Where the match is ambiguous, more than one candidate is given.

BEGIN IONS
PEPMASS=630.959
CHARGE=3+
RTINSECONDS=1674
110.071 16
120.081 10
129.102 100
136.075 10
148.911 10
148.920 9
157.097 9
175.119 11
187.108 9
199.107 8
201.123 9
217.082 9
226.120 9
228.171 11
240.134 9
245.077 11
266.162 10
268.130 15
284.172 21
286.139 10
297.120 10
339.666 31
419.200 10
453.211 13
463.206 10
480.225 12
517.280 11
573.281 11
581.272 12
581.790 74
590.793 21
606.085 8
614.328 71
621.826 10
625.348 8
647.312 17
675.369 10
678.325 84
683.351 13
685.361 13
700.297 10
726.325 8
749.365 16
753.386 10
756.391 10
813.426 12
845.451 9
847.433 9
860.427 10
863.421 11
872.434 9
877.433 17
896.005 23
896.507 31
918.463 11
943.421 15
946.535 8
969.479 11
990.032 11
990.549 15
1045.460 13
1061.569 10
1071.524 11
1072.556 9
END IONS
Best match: EGQGVDGGVSGAGAAPTAM(ox)SR (highly likely)
Theoretical neutral mass: 1889.8538 Da
Cleavages seen: 8 of 20
Source protein: Coatomer subunit gamma (TGME49_273370, A0A125YNC3)
Position in protein: 750-770
Protein's organism: Toxoplasma gondii
Neutral mass: 1889.855 Da
Order not fixed by the main ion series: E1-G8, V9-G11, G13-A14, A18-S20
Peak identities:
| m/z | ion |
|---|---|
| 175.119 | y1+ |
| 240.134 | int AAP |
| 297.120 | b3-H2O+ |
| 339.666 | y6++ |
| 453.211 | b5-H2O+ |
| 463.206 | y4-NH3+ |
| 480.225 | y4+ |
| 581.272 | y5+ |
| 614.328 | y6-CH4SO+ |
| 678.325 | y6+ |
| 685.361 | y7-CH4SO+ |
| 700.297 | b8+ |
| 749.365 | y7+ |
| 813.426 | y9-CH4SO+ |
| 877.433 | y9+ |
| 943.421 | b11+ |

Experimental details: This sample is of Toxoplasma gondii ME49 origin. Recorded for this sample: strain: ME49; extract: in-gel tryptic digest. Peptides were produced with trypsin as the protease. Which instrument? Orbitrap Eclipse.